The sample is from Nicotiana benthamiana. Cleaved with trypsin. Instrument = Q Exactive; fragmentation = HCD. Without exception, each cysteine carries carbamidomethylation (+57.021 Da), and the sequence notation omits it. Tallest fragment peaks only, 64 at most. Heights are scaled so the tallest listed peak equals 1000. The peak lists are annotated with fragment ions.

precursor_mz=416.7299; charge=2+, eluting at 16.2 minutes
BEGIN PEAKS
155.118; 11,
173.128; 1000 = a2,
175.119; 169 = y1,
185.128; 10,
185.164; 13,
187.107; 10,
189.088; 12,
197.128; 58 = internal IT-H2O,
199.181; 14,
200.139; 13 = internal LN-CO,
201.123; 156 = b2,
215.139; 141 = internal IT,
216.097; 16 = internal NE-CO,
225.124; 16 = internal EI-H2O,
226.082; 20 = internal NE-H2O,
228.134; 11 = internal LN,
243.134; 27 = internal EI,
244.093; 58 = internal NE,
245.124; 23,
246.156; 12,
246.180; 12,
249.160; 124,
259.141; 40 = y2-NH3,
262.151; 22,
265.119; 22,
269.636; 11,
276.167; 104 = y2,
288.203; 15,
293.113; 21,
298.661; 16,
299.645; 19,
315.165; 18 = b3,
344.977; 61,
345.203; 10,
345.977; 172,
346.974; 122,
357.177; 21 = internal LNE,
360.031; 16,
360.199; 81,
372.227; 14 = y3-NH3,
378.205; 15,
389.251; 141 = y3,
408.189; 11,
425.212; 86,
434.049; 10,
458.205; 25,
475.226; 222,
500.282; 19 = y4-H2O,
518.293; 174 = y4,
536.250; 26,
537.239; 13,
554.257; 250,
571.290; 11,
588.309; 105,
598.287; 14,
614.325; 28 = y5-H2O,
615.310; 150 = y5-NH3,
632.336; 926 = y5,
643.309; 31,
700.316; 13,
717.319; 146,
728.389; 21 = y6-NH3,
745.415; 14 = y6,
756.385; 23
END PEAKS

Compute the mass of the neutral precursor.
Computed: 831.445 Da. Method: (m/z − 1.00728) × 2.

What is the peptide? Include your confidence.
SLNEITR
Match probability: 99%

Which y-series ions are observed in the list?
y1, y2, y3, y4, y5 and y6.